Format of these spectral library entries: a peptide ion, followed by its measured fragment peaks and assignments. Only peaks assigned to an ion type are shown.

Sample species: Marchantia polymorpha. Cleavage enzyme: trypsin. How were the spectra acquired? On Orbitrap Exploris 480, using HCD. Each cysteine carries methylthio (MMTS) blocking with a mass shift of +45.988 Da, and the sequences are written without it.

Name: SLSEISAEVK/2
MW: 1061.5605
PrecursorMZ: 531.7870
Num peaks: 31
129.10 70 y(1)-H2O
130.09 35 y(1)-NH3
147.11 70 y(1)
159.08 27 int. SA
173.13 999 a(2)
183.11 14 b(2)-H2O
189.09 60 int. SE-CO
199.07 18 int. SE-H2O
201.09 18 int. AE
201.12 227 b(2)
217.08 91 int. SE
229.12 18 int. EV
246.18 92 y(2)
270.14 31 b(3)-H2O
272.16 13 int. ISA
288.12 63 int. SAE
288.15 26 b(3)
312.16 23 int. LSE-H2O
330.16 35 int. LSE
357.21 37 y(3)-H2O
375.22 38 y(3)
387.19 28 int. SAEV
399.19 37 b(4)-H2O
401.20 31 int. EISA
417.20 29 b(4)
446.26 51 y(4)
646.38 148 y(6)
757.41 18 y(7)-H2O
775.42 67 y(7)
844.44 20 y(8)-H2O
862.45 396 y(8)
Match confidence: confident